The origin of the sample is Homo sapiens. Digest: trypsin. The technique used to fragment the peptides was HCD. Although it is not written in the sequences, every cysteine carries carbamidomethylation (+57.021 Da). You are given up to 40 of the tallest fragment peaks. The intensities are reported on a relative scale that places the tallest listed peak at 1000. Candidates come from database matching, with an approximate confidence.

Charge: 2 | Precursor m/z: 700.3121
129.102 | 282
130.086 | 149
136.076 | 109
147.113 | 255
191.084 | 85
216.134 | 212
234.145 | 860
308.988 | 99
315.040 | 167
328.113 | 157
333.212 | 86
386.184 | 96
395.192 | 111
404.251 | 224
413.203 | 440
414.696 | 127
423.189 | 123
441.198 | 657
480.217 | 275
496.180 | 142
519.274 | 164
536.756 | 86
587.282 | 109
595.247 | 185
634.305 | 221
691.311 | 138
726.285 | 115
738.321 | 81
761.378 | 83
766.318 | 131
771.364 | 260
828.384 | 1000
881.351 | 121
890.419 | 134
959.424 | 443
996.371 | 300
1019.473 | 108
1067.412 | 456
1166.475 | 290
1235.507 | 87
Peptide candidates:
#1 (-17.03)-QDTLMGHDDAVSK [99%]
Chemical formula: C57H90N16O23S
Precursor error: +0.8 ppm
Backbone bonds with an ion: 11 of 12
Source protein: Protein FAN (NSMAF, Q92636)
Location: 707-719
Peak assignments: 147.113 y1; 234.145 y2; 333.212 y3; 404.251 y4; 519.274 y5; 634.305 y6; 771.364 y7; 386.184 y7^2; 828.384 y8; 414.696 y8^2; 959.424 y9; 480.217 y9^2; 536.756 y10^2; 587.282 y11^2; 328.113 b3; 441.198 b4; 766.318 b7; 881.351 b8; 996.371 b9; 1067.412 b10; 1166.475 b11; 129.102 y1-H2O; 130.086 y1-NH3; 216.134 y2-H2O; 423.189 b4-H2O; 1235.507 b12-H2O; 413.203 a4; 738.321 a7; 691.311 precursor-H2O^2